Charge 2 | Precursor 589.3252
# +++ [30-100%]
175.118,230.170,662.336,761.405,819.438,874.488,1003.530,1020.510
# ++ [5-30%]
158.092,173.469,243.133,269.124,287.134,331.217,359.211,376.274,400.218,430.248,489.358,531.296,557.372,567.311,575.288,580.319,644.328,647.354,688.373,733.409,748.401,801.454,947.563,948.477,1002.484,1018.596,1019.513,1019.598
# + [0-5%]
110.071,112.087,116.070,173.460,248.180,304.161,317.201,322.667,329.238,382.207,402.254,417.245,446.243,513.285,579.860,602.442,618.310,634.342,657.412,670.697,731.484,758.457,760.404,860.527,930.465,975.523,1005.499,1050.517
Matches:
#1 [TMT6plex]-EATMVLER | 99%
Calculated mass: 1176.6375 Da
Precursor error: -1.4 ppm
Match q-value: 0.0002
Residues whose order the peaks leave open: none
What each peak is: 112.09 = imm(R-NH3), 158.09 = y1-NH3, 175.12 = y1, 230.17 = cleaved tag, 243.13 = int. LE, 287.13 = y2-NH3, 304.16 = y2, 331.22 = a1, 359.21 = b1, 400.22 = y3-NH3, 402.25 = a2, 417.25 = y3, 430.25 = b2, 513.29 = b3-H2O, 531.30 = b3, 580.32 = precursor-H2O++, 634.34 = a4, 644.33 = b4-H2O, 647.35 = y5, 662.34 = b4, 733.41 = a5, 748.40 = y6, 761.41 = b5, 819.44 = y7, 874.49 = b6, 1003.53 = b7

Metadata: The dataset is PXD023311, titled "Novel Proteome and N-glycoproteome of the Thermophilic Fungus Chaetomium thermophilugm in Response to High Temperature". The sample analysed here came from Thermochaetoides thermophila. Sample conditions: strain: CGMCC 3.17990; material: mycelium; medium: CCM medium; time: 3 days growth; temperature: 30, 50 and 55 °C mixed in one TMT set; fraction: 9. Digestion enzyme: trypsin. Acquisition: HCD on Q Exactive Plus.